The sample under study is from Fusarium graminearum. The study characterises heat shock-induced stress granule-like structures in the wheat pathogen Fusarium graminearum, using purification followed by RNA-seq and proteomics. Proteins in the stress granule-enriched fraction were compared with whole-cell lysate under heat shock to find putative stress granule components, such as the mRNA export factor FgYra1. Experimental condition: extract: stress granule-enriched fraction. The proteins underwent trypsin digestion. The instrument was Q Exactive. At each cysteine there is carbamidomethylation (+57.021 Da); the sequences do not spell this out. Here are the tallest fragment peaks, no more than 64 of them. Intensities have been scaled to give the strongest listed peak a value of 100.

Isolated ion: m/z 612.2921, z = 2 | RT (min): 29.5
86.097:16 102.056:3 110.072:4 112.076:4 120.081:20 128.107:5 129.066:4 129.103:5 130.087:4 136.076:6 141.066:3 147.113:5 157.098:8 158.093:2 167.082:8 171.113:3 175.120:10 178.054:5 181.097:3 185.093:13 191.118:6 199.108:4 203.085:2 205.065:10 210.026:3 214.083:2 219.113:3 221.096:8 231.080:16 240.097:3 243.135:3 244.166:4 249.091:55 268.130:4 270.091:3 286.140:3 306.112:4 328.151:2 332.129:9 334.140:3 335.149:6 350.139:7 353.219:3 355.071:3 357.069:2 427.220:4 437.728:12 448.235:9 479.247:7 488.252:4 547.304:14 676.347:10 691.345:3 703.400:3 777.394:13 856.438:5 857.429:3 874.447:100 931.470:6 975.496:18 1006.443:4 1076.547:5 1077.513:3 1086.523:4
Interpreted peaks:
175.120,y1
335.149,y2
448.235,y3
547.304,y4
676.347,y5
777.394,y6
874.447,y7
437.728,y7++
975.496,y8
488.252,y8++
1076.547,y9
249.091,b2
350.139,b3
158.093,y1-NH3
856.438,y7-H2O
857.429,y7-NH3
479.247,y8-H2O++
185.093,b2-CH4SO
231.080,b2-H2O
286.140,b3-CH4SO
332.129,b3-H2O
221.096,a2
171.113,internal TP-CO
181.097,internal TP-H2O
199.108,internal TP
328.151,internal PTE
427.220,internal PTEV
86.097,imm. L/I
102.056,imm. E
Call: M[Oxidation]TTPTEVLCR (99%)
Formula: C49H86N14O18S2 | Calculated mass: 1222.5686 Da | Bonds covered: 9 of 9 | Protein match: non-specific serine/threonine protein kinase (FUG_LOCUS55333, A0A2H3G1G2) | Protein positions: 236-245 | Neutral mass: 1222.570 Da